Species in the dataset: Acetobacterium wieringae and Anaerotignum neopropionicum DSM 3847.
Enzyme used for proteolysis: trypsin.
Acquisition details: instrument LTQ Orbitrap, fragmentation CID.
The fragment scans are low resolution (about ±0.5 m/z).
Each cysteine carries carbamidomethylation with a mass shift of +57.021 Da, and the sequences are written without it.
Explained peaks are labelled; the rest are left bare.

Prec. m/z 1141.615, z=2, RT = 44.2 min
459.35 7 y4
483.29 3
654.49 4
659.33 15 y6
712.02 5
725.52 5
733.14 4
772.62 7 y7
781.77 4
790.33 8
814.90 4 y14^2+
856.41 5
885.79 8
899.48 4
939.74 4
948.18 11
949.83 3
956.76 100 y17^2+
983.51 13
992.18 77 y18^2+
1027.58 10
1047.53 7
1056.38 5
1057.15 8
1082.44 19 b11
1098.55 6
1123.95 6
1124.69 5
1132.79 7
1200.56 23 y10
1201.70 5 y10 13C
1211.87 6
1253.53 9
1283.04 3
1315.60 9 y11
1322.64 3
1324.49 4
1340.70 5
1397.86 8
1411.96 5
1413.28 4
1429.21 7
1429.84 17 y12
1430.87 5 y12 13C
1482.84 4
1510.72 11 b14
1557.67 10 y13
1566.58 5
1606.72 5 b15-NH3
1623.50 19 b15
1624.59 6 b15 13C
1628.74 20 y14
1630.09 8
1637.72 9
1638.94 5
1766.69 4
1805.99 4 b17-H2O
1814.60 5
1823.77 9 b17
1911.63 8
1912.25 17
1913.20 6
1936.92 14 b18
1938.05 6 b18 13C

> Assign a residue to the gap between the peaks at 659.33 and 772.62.
That is a gap of 113.29, so it matches leucine or isoleucine (L/I) (residue mass 113.08).

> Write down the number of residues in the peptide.
Number of residues: 21.

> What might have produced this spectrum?
1. AVEAPGEAKNDWEIISLIAQK	90%

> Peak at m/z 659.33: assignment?
m/z 659.33 is labelled y6, which refers to the last 6 residues (SLIAQK), charge 1+.

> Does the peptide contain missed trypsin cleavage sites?
1: after K9.

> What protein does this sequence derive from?
Formate dehydrogenase subunit alpha (fdhF, A0A1F2PKE7, Acetobacterium wieringae), residues 676 to 696.

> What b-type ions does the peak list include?
b11, b14, b15, b17 and b18.